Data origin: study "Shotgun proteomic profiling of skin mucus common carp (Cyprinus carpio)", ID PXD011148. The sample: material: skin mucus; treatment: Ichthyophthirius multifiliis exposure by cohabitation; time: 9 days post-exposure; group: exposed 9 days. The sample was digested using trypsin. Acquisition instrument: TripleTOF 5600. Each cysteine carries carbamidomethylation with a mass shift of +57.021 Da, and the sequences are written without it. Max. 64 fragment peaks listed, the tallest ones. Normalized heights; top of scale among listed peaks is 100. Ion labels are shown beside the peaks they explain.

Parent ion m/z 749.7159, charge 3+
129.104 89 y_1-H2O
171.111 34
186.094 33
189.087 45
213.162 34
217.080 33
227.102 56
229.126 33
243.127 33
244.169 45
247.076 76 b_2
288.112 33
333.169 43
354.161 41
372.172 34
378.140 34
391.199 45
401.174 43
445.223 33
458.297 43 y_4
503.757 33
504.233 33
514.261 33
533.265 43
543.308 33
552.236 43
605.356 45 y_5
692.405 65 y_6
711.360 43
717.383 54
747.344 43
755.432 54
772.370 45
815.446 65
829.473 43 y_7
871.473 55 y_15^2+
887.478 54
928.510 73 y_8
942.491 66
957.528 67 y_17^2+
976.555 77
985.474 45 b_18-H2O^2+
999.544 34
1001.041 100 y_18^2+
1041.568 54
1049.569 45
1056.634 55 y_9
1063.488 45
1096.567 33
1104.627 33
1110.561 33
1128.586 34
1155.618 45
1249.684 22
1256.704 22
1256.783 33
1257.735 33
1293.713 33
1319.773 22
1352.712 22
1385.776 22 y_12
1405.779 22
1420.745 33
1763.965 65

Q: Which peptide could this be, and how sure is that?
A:
1) MDSTANEIETVKVHSFPTLK, near certain

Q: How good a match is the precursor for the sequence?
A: The theoretical m/z is 749.7157, which gives an error of +0.3 ppm.

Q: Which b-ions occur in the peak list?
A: b2.